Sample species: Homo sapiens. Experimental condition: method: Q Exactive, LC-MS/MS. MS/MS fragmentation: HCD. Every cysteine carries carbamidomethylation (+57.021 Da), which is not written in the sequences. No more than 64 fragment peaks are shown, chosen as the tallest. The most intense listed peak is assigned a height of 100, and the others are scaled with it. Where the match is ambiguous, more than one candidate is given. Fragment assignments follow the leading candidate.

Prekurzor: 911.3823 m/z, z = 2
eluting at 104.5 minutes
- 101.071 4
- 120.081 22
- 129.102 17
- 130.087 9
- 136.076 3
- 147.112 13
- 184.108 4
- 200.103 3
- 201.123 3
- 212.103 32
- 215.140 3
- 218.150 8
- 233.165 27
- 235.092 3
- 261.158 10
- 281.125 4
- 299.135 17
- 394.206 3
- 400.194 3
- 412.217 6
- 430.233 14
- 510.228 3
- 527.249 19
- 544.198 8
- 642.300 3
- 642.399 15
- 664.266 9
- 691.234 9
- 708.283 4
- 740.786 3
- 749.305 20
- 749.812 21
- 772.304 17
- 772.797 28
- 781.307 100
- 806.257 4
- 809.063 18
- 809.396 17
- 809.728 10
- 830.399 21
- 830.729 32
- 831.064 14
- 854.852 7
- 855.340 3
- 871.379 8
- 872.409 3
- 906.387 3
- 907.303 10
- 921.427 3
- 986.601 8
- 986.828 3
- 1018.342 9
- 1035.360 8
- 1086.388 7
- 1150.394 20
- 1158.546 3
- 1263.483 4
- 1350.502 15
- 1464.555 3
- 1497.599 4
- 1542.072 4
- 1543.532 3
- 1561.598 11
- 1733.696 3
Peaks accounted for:
101.071,imm. Q
120.081,imm. F
184.108,int(PN-CO)
201.123,int(SL)
212.103,int(PN)
233.165,a2
235.092,y2
261.158,b2
281.125,int(PNS-H2O)
299.135,int(PNS)
412.217,int(PNSL)
527.249,int(PNSLD)
544.198,y5
691.234,y6
749.305,y14-CH4SO²⁺
749.812,y14-CH4SO²⁺ iso1
772.304,y14-H2O²⁺
772.797,y14-NH3²⁺
781.307,y14²⁺
806.257,y7
854.852,y15²⁺
907.303,y8
1018.342,y9-NH3
1035.360,y9
1086.388,y10-CH4SO
1150.394,y10
1263.483,y11
1350.502,y12
1464.555,y13
1497.599,y14-CH4SO
1561.598,y14
Best hit: LFPNSLDQTDM(ox)HGDSE, 99%
Mods: oxidation on M11
Precursor mass error: -1.2 ppm
Bonds covered: 12 of 15
Protein match: Calreticulin (CALR, P27797)
Location: 112-127
Species: Homo sapiens
Neutral mass: 1820.750 Da
Residues the ladder does not order: H12-D14, S15-E16